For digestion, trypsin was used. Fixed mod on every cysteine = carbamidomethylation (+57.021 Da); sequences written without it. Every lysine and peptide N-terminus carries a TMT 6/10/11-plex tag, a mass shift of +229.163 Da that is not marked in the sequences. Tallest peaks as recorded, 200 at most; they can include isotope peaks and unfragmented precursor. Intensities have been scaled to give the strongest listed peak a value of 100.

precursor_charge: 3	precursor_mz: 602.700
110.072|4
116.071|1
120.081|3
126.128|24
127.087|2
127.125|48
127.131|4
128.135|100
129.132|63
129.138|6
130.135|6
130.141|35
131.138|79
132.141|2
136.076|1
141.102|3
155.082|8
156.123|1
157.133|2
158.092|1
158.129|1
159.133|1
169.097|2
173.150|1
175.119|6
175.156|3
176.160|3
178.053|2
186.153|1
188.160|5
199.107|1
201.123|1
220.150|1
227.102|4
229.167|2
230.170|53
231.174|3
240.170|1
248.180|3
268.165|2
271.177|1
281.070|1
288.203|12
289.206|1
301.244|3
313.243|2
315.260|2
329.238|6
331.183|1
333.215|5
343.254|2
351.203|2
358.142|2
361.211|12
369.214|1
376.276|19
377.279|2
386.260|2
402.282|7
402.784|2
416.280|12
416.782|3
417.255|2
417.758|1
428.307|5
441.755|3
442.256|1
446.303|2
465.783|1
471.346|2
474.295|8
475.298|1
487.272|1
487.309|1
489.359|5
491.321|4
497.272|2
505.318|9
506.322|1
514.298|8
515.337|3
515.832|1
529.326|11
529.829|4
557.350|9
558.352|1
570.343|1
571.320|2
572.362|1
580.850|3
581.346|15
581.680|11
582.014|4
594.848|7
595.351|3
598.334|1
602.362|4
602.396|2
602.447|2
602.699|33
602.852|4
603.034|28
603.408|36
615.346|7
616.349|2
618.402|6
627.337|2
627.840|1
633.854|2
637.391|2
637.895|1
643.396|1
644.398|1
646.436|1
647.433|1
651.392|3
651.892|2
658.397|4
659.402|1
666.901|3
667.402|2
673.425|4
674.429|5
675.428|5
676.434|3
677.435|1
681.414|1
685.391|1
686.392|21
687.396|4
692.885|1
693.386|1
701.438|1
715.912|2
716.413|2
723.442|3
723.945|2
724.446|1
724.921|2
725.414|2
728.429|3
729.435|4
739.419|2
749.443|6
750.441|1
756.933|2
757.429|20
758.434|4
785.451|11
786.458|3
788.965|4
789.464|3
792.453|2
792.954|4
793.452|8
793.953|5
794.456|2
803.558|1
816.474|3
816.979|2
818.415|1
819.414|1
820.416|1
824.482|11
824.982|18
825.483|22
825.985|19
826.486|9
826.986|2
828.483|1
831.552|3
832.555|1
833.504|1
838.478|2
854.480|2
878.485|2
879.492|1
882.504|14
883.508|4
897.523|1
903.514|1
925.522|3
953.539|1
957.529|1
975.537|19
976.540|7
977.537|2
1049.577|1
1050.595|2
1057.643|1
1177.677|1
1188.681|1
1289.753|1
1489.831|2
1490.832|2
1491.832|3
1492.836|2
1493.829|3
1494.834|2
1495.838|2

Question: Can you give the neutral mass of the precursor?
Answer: 1805.078 Da, obtained as 3 × (m/z − 1.00728).

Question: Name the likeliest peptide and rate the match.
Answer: MLKPEMIEK [0.99]

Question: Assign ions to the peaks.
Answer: tag reporter = 128.135 | tag reporter = 131.138 | tag reporter = 129.132 | whole tag = 230.170 | tag reporter = 127.125 | tag reporter = 130.141 | precursor 3+ = 602.699 | precursor 3+ iso1 = 603.034 | tag reporter = 126.128 | y1 = 376.276 | y6 = 975.537 | b3 2+ = 416.280 | b1 = 361.211 | b5 2+ = 529.326 | y2 = 505.318 | b2 = 474.295 | y6 iso1 = 976.540 | b6 2+ = 594.848 | tag reporter = 129.138 | y3 = 618.402 | y4 = 749.443 | tag reporter = 130.135 | a1 = 333.215 | tag reporter = 127.131 | b5 2+ iso1 = 529.829 | y7 2+ = 666.901 | y8 2+ = 723.442 | b3 2+ iso1 = 416.782 | b7 2+ = 651.392 | b6 2+ iso1 = 595.351 | whole tag iso1 = 231.174 | b3 = 831.552 | b8 2+ = 715.912 | y1 iso1 = 377.279 | y7 2+ iso1 = 667.402 | tag reporter iso1 = 132.141 | b8 2+ iso1 = 716.413 | y8 2+ iso1 = 723.945 | PEM internal = 358.142 | a2 = 446.303 | y5 = 878.485 | b7 2+ iso1 = 651.892 | y6 iso2 = 977.537 | y4 iso1 = 750.441 | y2 iso1 = 506.322 | b3 iso1 = 832.555 | y6-H2O = 957.529 | b5 = 1057.643 | y8 2+ iso2 = 724.446 | a3 = 803.558 | y2-H2O = 487.309 | b2 iso1 = 475.298 | y5 iso1 = 879.492 | b6 = 1188.681

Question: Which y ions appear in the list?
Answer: y1, y2, y3, y4, y5, y6, y7 and y8.

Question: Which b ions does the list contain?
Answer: b1, b2, b3, b5, b6, b7 and b8.